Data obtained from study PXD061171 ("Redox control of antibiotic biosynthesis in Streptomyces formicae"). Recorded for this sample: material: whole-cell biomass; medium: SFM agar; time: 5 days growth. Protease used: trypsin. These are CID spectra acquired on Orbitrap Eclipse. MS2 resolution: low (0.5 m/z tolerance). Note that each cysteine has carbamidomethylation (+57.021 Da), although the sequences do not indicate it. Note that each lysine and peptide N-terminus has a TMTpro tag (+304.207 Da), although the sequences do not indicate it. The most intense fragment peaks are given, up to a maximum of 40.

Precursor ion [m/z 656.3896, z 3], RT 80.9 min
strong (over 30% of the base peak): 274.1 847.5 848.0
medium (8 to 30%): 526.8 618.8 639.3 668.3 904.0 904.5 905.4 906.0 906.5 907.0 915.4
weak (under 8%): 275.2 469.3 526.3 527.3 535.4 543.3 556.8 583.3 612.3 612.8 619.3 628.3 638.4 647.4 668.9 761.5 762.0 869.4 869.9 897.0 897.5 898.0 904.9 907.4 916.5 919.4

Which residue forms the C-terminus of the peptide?
R, that is, arginine.

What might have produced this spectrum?
  SKLDLAVWGDVR - 99%

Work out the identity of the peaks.
b10++ 847.5
y2+ 274.1
b4++ 526.8
b7++ 668.3
y8+ 915.4
b6++ 618.8
b5++ 583.3
b8++ 761.5
y8+ 13C 916.5
b11++ 897.0
b3++ 469.3